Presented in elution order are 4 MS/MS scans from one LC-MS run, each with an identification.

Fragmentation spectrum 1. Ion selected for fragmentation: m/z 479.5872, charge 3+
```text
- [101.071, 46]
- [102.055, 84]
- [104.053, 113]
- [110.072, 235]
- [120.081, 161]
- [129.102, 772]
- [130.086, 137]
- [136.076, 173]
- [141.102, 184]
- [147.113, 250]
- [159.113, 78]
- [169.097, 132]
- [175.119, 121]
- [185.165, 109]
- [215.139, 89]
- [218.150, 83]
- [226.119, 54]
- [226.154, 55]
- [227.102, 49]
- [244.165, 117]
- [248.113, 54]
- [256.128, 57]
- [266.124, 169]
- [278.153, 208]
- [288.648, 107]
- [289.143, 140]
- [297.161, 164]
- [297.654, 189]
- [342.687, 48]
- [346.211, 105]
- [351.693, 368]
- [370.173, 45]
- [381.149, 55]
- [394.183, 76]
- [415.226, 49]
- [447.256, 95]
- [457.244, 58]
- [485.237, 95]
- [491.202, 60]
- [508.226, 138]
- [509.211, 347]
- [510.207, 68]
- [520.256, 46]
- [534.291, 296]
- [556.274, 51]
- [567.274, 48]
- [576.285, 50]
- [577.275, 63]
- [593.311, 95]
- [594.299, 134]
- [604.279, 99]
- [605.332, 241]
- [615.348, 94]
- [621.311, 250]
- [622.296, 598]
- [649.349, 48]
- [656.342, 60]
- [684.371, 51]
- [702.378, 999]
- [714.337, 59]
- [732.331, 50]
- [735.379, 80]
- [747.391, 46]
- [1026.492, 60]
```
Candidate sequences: {"GAHQN(+0.98)IIPASTGAAK": "fairly high, 95%"}
Elemental formula: C61H101N19O21; Mass error: -1.5 ppm; Explained intensity: 63%; Source protein: Glyceraldehyde-3-phosphate dehydrogenase, testis-specific (GAPDHS, O14556); Species: Homo sapiens
Peak labels: 101.071 is a2, 110.072 is imm(H), 129.102 is y1-H2O, 130.086 is y1-NH3, 141.102 is int. PA-CO, 147.113 is y1, 169.097 is int. PA, 218.150 is y2, 248.113 is b3-H2O, 256.128 is int. PAS, 266.124 is b3, 342.687 is y8-H2O(2+), 346.211 is y4, 351.693 is y8(2+), 381.149 is int. HQN(+0.98), 394.183 is b4, 447.256 is y5, 485.237 is int. PASTGA, 491.202 is b5-H2O, 509.211 is b5, 534.291 is y6, 594.299 is a6, 604.279 is b6-H2O, 605.332 is y7, 622.296 is b6, 684.371 is y8-H2O, 702.378 is y8, 735.379 is b7

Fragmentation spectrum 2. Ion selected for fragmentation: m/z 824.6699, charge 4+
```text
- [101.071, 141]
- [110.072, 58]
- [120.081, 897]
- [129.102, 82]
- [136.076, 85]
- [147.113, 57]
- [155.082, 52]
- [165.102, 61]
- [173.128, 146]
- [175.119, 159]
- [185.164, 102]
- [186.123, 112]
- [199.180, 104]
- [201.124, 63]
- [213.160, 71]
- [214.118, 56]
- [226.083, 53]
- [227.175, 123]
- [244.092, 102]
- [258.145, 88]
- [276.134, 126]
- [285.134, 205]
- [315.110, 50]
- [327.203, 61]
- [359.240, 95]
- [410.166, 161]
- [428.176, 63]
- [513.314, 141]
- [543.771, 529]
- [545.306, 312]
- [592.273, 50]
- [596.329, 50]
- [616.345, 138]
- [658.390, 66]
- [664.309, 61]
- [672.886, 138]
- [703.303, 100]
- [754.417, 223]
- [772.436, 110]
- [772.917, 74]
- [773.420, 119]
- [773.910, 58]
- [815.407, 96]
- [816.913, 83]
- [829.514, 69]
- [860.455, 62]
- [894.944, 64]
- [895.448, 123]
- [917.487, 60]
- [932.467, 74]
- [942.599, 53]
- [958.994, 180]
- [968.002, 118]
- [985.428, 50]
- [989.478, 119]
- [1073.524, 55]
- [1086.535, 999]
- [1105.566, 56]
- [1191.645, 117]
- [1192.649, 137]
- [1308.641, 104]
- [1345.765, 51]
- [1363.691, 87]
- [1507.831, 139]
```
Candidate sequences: {"SIGIQKPVGHVDIYPN(+0.98)GGTFQPGC(+57.02)NIGEAIR": "high, 99%"}
Elemental formula: C145H227N41O45S; Mass error: +1.5 ppm; Explained intensity: 63%; Source protein: Lipoprotein lipase (LPL, P06858); Species: Homo sapiens
Peak labels: 101.071 is imm(Q), 110.072 is imm(H), 120.081 is imm(F), 136.076 is imm(Y), 155.082 is int. PG, 173.128 is a2, 175.119 is y1, 201.124 is b2, 258.145 is b3, 276.134 is int. FQ, 315.110 is int. PGC(+57.02), 359.240 is y3, 428.176 is int. PN(+0.98)GGT, 543.771 is y10(2+), 545.306 is y5, 616.345 is b12(2+), 658.390 is y6, 672.886 is b13(2+), 754.417 is b14(2+), 772.436 is y7, 860.455 is b16(2+), 917.487 is b18(2+), 932.467 is y8, 958.994 is b19-H2O(2+), 968.002 is b19(2+), 989.478 is y9, 1086.535 is y10, 1105.566 is b21(2+), 1507.831 is b14

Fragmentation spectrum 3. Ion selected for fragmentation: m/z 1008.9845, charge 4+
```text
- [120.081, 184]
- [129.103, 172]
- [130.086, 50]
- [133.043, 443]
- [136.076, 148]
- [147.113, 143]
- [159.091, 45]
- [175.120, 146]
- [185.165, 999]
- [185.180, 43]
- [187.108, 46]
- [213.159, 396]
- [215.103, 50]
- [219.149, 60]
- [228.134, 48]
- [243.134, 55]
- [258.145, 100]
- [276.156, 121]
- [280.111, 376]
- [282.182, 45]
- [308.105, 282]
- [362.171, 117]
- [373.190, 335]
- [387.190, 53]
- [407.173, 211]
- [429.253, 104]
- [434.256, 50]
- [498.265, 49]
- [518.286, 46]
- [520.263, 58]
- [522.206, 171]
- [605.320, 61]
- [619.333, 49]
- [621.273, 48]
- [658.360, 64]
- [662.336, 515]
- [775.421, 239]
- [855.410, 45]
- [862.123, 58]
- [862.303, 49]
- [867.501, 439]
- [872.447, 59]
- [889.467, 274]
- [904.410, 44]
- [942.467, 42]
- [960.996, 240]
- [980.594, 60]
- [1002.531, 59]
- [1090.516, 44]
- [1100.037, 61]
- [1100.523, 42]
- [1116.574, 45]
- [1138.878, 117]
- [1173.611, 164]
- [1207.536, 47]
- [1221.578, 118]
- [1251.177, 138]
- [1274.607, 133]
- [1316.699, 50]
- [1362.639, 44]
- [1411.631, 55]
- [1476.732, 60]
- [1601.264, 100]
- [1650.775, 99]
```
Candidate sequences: {"VIC(+57.02)FVDVSTLNVEDKDYKDAASSSSEGNLNLGSLEEK": "high, 99%"}
Elemental formula: C171H274N44O66S; Mass error: -1.7 ppm; Explained intensity: 75%; Source protein: A-kinase anchor protein 4 (AKAP4, Q5JQC9); Species: Homo sapiens
Peak labels: 120.081 is imm(F), 129.103 is y1-H2O, 130.086 is y1-NH3, 133.043 is imm(C(cam)), 136.076 is imm(Y), 147.113 is y1, 185.165 is a2, 187.108 is int. VS, 213.159 is b2, 215.103 is int. VD, 228.134 is int. LN, 243.134 is int. LE, 258.145 is y2-H2O, 276.156 is y2, 280.111 is int. C(+57.02)F-CO, 308.105 is int. C(+57.02)F, 362.171 is int. FVD, 373.190 is b3, 387.190 is y3-H2O, 407.173 is int. C(+57.02)FV, 518.286 is y4, 520.263 is b4, 522.206 is int. C(+57.02)FVD, 605.320 is y5, 619.333 is b5, 662.336 is y6, 775.421 is y7, 872.447 is y8-NH3, 889.467 is y8, 1002.531 is y9, 1100.037 is y21(2+), 1100.523 is y31(3+), 1116.574 is y10, 1138.878 is y32(3+), 1173.611 is y11, 1221.578 is y23(2+), 1476.732 is b13, 1650.775 is y16

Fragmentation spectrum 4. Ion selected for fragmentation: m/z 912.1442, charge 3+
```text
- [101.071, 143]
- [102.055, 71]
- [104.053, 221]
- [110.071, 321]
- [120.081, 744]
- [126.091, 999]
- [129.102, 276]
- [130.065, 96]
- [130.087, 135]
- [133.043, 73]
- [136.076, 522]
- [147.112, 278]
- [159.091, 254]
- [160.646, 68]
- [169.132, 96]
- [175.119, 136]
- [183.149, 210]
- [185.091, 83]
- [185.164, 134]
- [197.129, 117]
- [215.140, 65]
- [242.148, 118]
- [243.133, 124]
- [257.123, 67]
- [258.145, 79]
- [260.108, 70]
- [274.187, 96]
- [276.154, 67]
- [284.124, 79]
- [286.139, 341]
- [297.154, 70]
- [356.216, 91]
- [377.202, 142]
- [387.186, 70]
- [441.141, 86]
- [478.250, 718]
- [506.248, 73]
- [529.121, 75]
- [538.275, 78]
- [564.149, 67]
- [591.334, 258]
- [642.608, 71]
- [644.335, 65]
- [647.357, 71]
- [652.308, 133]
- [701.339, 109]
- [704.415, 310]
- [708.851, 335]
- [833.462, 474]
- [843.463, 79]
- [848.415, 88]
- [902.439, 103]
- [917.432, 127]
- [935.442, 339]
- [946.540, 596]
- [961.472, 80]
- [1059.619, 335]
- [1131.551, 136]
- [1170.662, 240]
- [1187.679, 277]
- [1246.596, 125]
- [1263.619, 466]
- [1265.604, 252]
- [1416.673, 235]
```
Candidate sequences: {"VIGMHYFSPVDK(+42.01)MQLLEIITTEK": "high, 99%"}
Elemental formula: C125H200N28O36S2; Mass error: -0.5 ppm; Explained intensity: 79%; Source protein: Trifunctional enzyme subunit alpha, mitochondrial (HADHA, P40939); Species: Homo sapiens
Peak labels: 101.071 is imm(Q), 102.055 is imm(E), 104.053 is imm(M), 110.071 is imm(H), 120.081 is imm(F), 126.091 is imm(K(ac)-NH3), 129.102 is y1-H2O, 130.087 is y1-NH3, 136.076 is imm(Y), 147.112 is y1, 169.132 is int. PV-CO, 185.091 is int. SP, 185.164 is a2, 197.129 is int. PV, 215.140 is int. IT, 242.148 is int. QL, 243.133 is int. LE, 258.145 is y2-H2O, 260.108 is int. MQ, 276.154 is y2, 286.139 is int. DK(+42.01), 356.216 is int. LLE, 377.202 is y3, 478.250 is y4, 538.275 is b5, 591.334 is y5, 701.339 is b6, 704.415 is y6, 708.851 is b12(2+), 833.462 is y7, 843.463 is y14-NH3(2+), 848.415 is b7, 917.432 is b8-H2O, 935.442 is b8, 946.540 is y8, 1059.619 is y9, 1131.551 is b10, 1170.662 is y10-NH3, 1187.679 is y10, 1246.596 is b11, 1416.673 is b12

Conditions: This one is from Homo sapiens. Experimental condition: material: ejaculated spermatozoa. Proteolysis: trypsin. MS/MS fragmentation: HCD.